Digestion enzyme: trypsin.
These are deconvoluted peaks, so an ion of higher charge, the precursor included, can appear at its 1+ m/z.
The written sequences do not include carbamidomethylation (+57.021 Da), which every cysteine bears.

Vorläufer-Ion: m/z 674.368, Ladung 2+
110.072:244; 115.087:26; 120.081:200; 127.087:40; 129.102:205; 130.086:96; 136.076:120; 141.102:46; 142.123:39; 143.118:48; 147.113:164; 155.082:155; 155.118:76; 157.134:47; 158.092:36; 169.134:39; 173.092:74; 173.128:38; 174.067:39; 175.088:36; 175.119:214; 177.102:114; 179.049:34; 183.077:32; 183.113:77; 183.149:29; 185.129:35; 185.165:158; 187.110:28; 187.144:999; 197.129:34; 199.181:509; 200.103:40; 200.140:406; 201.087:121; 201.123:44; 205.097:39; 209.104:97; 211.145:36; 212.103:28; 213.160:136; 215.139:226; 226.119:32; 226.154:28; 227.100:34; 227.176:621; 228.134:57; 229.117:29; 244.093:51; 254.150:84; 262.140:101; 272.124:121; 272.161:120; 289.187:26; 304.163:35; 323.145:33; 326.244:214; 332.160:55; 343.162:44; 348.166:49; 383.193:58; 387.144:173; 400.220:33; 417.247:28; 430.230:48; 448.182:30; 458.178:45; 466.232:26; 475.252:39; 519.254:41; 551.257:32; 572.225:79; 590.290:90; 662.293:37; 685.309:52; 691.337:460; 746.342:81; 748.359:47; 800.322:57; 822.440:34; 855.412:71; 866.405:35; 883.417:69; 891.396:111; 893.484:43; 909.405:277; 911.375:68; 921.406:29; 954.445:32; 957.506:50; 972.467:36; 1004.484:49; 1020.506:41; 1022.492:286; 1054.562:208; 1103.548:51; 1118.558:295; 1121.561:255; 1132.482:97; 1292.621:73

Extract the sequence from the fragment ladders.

The neutral mass calculated from the precursor m/z 674.368 and charge 2+ is 1346.721 Da.

With water plus a proton (19.018) as the starting point, the y ladder from the C-terminus reads:
y1 175.119: +156.101 = R
y2 304.163: +129.044 = E
y4 519.254: +215.091 = possibly N + T, or Q + S (order not shown)
y5 590.290: +71.036 = A
y6 691.337: +101.047 = T
y 909.405: +218.068 = possibly A + M(+15.99), or M + S (order not shown)
y 1022.492: +113.087 = L/I
y 1121.561: +99.069 = V
Remaining mass between the last y ion and MH+: 226.17 = a mass that would fit L/I + L/I

The b-ion series, read from the N-terminus, with a start of 1.007 (one proton):
b2 227.176: +226.169 = a mass that would fit L/I + L/I
b3 326.244: +99.068 = V

From these steps alone: [226.169]VL[218.068]TA[215.091]ER. Mass does not tell L from I, so L stands for either.

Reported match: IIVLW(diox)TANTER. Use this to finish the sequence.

The gap of 226.169 is II, calculated 226.168.
The gap of 218.068 is W(diox), calculated 218.069.
The gap of 215.091 is NT, calculated 215.091.
Calculated mass 1346.719 Da; observed 1346.721 Da.

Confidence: 0.90
Labelled peaks: y1-17 158.092, y1 175.119, a2 199.181, b2 227.176, y2 304.163, b3 326.244, y4 519.254, y5 590.290, y6 691.337, y7-18 891.396, y7 909.405, y8-18 1004.484, y8 1022.492, y9-18 1103.548, y9 1121.561